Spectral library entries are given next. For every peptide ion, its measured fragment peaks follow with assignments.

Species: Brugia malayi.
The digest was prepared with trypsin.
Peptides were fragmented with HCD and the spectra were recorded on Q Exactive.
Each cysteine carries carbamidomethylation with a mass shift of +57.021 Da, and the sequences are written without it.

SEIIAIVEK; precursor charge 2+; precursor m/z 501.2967
- 102.055 20 [imm(E)]
- 103.055 5
- 110.071 20
- 120.081 78
- 126.055 42
- 129.102 46 [y1-H2O]
- 130.086 28 [y1-NH3]
- 136.076 18
- 143.118 11
- 144.065 9
- 147.113 40 [y1]
- 154.050 31
- 157.133 28 [int IA-CO]
- 158.092 5
- 169.097 5
- 171.076 31
- 171.113 6
- 172.060 5
- 175.119 8
- 177.123 6
- 183.113 19
- 185.128 40 [int IA]
- 185.165 13 [int IV-CO]
- 186.124 12
- 189.087 100 [a2]
- 197.128 6
- 199.071 5 [b2-H2O]
- 199.180 30 [int II-CO]
- 201.123 17 [int VE-CO]
- 213.159 8 [int IV]
- 214.118 6
- 215.139 31 [int EI-CO]
- 217.082 100 [b2]
- 226.118 6
- 227.175 31 [int II]
- 229.118 12 [int VE]
- 235.107 5
- 240.134 9
- 243.134 16 [int EI]
- 253.191 6
- 258.144 29 [y2-H2O]
- 262.139 15
- 276.155 24 [y2]
- 284.196 11 [int AIV]
- 298.212 38 [int IIA]
- 312.155 6 [b3-H2O]
- 330.165 19 [b3]
- 357.176 5
- 375.223 31 [y3]
- 383.301 5
- 397.280 6 [int IAIV]
- 413.239 6 [int AIVE]
- 432.244 11
- 488.307 12 [y4]
- 510.292 6
- 545.329 11
- 559.344 44 [y5]
- 672.428 53 [y6]
- 687.334 5
- 737.417 5
- 738.422 5
- 758.440 20
- 785.512 46 [y7]
- 887.480 6
Est. probability: 99%

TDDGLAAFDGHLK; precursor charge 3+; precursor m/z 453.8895
- 103.054 4
- 110.071 33 [imm(H)]
- 120.081 58 [imm(F)]
- 127.087 13
- 128.071 3
- 129.066 7
- 129.102 24 [y1-H2O]
- 130.086 13 [y1-NH3]
- 136.076 3
- 136.087 5
- 141.102 4
- 142.086 17
- 143.118 6
- 147.113 18 [y1]
- 159.091 6
- 167.093 9
- 169.097 10
- 170.081 3
- 171.076 9
- 171.113 3
- 173.055 3
- 175.119 4
- 185.055 4
- 185.165 17
- 186.123 9
- 187.107 100
- 189.087 7 [a2]
- 191.118 4
- 195.087 10
- 201.123 6
- 204.134 31
- 212.118 4
- 213.159 12
- 215.102 19
- 217.082 6 [b2]
- 229.118 6
- 231.061 7
- 231.112 5
- 233.164 5
- 249.123 4
- 251.150 3
- 258.144 3
- 259.107 4
- 260.196 3 [y2]
- 286.139 6 [int DGL]
- 288.082 7 [int DDG]
- 292.103 3
- 301.187 9
- 308.171 4 [int GHL]
- 310.114 10 [int DGH]
- 328.186 4
- 342.202 5
- 351.202 26
- 429.187 5
- 462.234 9
- 480.244 14
- 500.225 3
- 569.303 8 [y5]
- 579.312 22
- 645.335 3
- 692.396 31
- 716.371 8 [y6]
- 787.408 7 [y7]
- 858.445 7 [y8]
Est. probability: 99%

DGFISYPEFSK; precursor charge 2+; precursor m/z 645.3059
- 103.054 4
- 110.071 1
- 120.080 100 [imm(F)]
- 129.102 7 [y1-H2O]
- 130.086 2 [y1-NH3]
- 136.075 7 [imm(Y)]
- 147.112 5 [y1]
- 173.055 3 [b2]
- 175.118 1
- 183.112 1 [int IS-H2O]
- 199.107 8 [int PE-CO]
- 201.122 5 [int IS]
- 227.102 16 [int PE]
- 229.117 2
- 234.143 6 [y2]
- 244.128 1
- 275.101 5
- 320.123 21 [b3]
- 374.170 6 [int PEF]
- 381.211 10 [y3]
- 433.204 2 [b4]
- 461.201 2 [int PEFS]
- 510.254 1 [y4]
- 607.306 19 [y5]
- 752.354 1 [y6-H2O]
- 770.367 6 [y6]
- 857.400 23 [y7]
- 970.483 11 [y8]
Est. probability: 99%